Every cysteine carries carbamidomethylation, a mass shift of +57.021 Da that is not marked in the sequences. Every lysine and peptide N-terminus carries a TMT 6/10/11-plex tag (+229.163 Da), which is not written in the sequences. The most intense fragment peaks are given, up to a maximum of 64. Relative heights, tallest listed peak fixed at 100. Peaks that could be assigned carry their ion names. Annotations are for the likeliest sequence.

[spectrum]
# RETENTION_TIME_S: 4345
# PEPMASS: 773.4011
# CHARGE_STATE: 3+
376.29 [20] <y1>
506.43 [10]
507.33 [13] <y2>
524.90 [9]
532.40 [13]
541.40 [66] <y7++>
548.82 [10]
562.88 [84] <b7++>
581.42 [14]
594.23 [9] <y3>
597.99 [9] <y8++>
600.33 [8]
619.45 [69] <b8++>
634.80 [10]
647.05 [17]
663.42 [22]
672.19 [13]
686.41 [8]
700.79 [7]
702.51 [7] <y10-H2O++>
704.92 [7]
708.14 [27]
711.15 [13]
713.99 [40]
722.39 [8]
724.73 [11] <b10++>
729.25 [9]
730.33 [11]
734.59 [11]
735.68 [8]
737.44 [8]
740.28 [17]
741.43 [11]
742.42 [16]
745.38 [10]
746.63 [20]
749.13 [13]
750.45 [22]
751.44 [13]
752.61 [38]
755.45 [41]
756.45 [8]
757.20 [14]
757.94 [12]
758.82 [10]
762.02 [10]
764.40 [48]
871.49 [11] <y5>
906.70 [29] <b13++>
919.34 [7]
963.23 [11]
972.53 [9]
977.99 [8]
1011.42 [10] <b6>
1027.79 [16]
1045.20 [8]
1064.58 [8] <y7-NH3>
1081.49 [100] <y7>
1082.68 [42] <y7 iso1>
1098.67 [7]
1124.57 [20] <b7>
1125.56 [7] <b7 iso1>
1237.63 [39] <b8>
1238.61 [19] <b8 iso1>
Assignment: DQTCYNIIPLYNSMK (prob. 99%)
Modified residues: only the fixed ones
Calculated mass: 2317.1852 Da
Cleavages seen: 7 of 14
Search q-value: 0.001
Protein match: PH-interacting protein (Phip, Q8VDD9)
Location: 1262-1276

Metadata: Sample source (organism): Mus musculus. Experimental condition: strain: embryonic stem cells; material: cells; extract: CAPTURE2.0 biotin pull-down (biotinylated dCas9 with MIR-targeting sgRNAs). Cleavage enzyme: trypsin. Precursors were fragmented using CID; instrument: Orbitrap Eclipse. Expect fragment mass errors of up to 0.5 m/z.